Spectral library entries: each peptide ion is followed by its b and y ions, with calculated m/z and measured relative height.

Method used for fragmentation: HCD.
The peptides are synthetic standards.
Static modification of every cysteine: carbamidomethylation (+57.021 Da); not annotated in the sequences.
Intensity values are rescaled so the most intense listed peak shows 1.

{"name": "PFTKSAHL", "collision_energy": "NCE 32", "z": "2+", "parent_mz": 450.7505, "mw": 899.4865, "mz_values": [132.102, 245.128, 269.161, 340.198, 346.176, 385.203, 402.224, 427.230, 555.325, 656.373, 769.399, 803.441], "intensity_values": [0.480, 0.420, 0.740, 0.160, 0.120, 0.290, 0.160, 0.350, 0.280, 1.000, 0.120, 0.650], "ion": ["y1", "b2", "y2", "y3", "b3", "b7++", "y7++", "y4", "y5", "y6", "b7", "y7"]}

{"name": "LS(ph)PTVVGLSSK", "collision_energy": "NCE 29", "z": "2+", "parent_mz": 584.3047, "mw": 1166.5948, "mz_values": [147.113, 234.145, 281.090, 321.177, 345.213, 434.261, 444.263, 491.282, 590.351, 689.419, 790.467, 887.520, 1054.518], "intensity_values": [0.160, 0.100, 0.490, 0.250, 0.020, 0.080, 0.790, 0.770, 0.970, 0.540, 0.690, 1.000, 0.060], "ion": ["y1", "y2", "b2", "y3", "y7++", "y4", "y9++", "y5", "y6", "y7", "y8", "y9", "y10"]}

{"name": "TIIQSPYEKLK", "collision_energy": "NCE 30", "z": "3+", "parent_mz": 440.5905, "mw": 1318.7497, "mz_values": [147.113, 215.139, 260.197, 328.223, 388.292, 389.229, 432.745, 456.282, 496.774, 517.334, 553.316, 609.858, 680.398, 777.451, 864.483, 992.541], "intensity_values": [0.150, 0.440, 0.090, 0.030, 0.170, 0.240, 0.150, 0.010, 0.080, 0.180, 0.250, 0.030, 0.180, 0.680, 1.000, 0.090], "ion": ["y1", "b2", "y2", "b3", "y3", "y6++", "y7++", "b4", "y8++", "y4", "y9++", "y10++", "y5", "y6", "y7", "y8"]}

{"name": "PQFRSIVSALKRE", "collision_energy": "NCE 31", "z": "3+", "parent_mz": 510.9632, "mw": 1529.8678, "mz_values": [148.060, 226.119, 273.174, 304.162, 308.692, 352.208, 365.206, 401.743, 414.740, 432.257, 458.256, 493.775, 529.288, 545.341, 550.317, 579.851, 616.378, 653.385, 703.410, 717.415, 729.404, 802.478, 828.473, 915.505, 986.542, 1002.594], "intensity_values": [0.180, 0.190, 0.070, 0.060, 0.090, 0.410, 0.500, 0.150, 0.420, 0.260, 0.190, 0.080, 0.040, 0.310, 0.020, 0.040, 0.300, 0.750, 1.000, 0.900, 0.420, 0.200, 0.160, 0.040, 0.070, 0.020], "ion": ["y1", "b2", "y4++", "y2", "y5++", "y6++", "b6++", "y7++", "b7++", "y3", "b8++", "b9++", "b4", "y4", "b10++", "y10++", "y5", "y11++", "y6", "y12++", "b6", "y7", "b7", "b8", "b9", "y9"]}

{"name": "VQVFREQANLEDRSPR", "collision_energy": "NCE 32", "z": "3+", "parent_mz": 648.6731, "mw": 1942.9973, "mz_values": [228.134, 258.156, 315.670, 593.302, 657.823, 1429.707], "intensity_values": [0.500, 1.000, 0.500, 0.125, 0.125, 0.250], "ion": ["b2", "y4++", "y5++", "y10++", "y11++", "b12"]}

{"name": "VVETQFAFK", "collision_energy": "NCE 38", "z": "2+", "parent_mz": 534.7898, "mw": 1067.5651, "mz_values": [147.113, 199.144, 294.181, 365.218, 512.287, 640.345, 741.393, 870.436, 969.504], "intensity_values": [1.000, 0.630, 0.850, 0.600, 0.790, 0.190, 0.580, 0.960, 0.340], "ion": ["y1", "b2", "y2", "y3", "y4", "y5", "y6", "y7", "y8"]}

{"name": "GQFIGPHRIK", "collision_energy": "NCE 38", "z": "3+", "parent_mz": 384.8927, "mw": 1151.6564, "mz_values": [147.113, 186.087, 260.197, 277.182, 325.708, 354.219, 410.761, 416.298, 553.357, 650.410, 707.431, 820.515], "intensity_values": [0.220, 0.270, 0.040, 0.170, 0.280, 0.450, 0.080, 0.260, 0.510, 0.260, 1.000, 0.070], "ion": ["y1", "b2", "y2", "y4++", "y5++", "y6++", "y7++", "y3", "y4", "y5", "y6", "y7"]}

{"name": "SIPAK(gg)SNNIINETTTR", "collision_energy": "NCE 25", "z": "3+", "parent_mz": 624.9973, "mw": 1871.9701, "mz_values": [201.123, 276.167, 361.177, 377.214, 417.719, 478.262, 607.305, 721.348, 752.889, 788.408, 834.432, 836.934, 926.469, 947.516, 1039.553, 1061.559, 1175.601, 1262.634], "intensity_values": [0.130, 0.010, 0.010, 0.030, 0.040, 0.090, 0.090, 0.520, 0.050, 0.030, 0.390, 1.000, 0.010, 0.020, 0.010, 0.010, 0.010, 0.030], "ion": ["b2", "y2", "y6++", "y3", "y7++", "y4", "y5", "y6", "y12++", "y13++", "y7", "y14++", "b8", "y8", "b9", "y9", "y10", "y11"]}